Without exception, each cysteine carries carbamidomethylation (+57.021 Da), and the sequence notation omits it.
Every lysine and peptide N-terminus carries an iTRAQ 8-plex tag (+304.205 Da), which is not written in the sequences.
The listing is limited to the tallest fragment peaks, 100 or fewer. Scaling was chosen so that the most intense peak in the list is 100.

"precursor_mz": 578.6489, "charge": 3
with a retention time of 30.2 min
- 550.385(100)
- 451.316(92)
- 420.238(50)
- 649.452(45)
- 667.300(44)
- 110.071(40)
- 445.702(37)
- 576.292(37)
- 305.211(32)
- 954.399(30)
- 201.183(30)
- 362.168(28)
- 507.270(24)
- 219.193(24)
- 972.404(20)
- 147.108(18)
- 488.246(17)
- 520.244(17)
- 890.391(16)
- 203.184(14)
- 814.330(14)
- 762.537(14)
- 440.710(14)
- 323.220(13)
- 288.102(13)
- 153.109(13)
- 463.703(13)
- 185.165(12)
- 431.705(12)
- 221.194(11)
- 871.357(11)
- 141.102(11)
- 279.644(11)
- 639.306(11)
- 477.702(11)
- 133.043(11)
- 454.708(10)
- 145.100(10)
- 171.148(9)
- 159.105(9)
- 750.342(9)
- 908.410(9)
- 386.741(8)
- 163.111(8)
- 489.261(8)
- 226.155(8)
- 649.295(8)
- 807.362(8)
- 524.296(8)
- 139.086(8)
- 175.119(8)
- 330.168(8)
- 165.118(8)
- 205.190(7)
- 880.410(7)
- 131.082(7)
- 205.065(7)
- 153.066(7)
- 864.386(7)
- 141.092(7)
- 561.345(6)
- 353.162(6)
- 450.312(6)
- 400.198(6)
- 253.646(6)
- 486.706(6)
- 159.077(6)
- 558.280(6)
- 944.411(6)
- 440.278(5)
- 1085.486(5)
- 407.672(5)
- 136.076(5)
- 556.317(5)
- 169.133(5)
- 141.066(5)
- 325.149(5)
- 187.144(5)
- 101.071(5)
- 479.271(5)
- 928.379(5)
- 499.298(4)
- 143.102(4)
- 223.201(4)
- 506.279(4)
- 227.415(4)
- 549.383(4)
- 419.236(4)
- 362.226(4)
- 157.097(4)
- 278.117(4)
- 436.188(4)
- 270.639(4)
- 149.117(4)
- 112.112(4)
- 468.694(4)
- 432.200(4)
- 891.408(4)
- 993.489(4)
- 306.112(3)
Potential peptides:
  DSCM[Oxidation]GTLVVK, 99%
Theoretical neutral mass: 1732.9313 Da | Share of listed intensity explained: 44% | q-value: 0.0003 | Neutral mass: 1732.925 Da | Residues whose order the peaks leave open: none
Labelled peaks: 451.316 y1 | 550.385 y2 | 649.452 y3 | 762.537 y4 | 420.238 b1 | 507.270 b2 | 667.300 b3 | 814.330 b4 | 871.357 b5 | 972.404 b6 | 1085.486 b7 | 489.261 b2-H2O | 649.295 b3-H2O | 750.342 b4-CH4SO | 807.362 b5-CH4SO | 908.410 b6-CH4SO | 954.399 b6-H2O | 479.271 a2 | 639.306 a3 | 944.411 a6 | 288.102 int M[Oxidation]GT-H2O | 306.112 int M[Oxidation]GT | 133.043 C(cam) immonium | 305.211 whole tag

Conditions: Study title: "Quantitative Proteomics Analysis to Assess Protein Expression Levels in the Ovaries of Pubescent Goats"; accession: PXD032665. The biological source of the sample is Capra hircus. Sample conditions: strain: Anhui white goat; material: ovary; itraq mix: prepubertal and pubertal ovaries. The protease here was trypsin. Mass spectrometer: Q Exactive HF.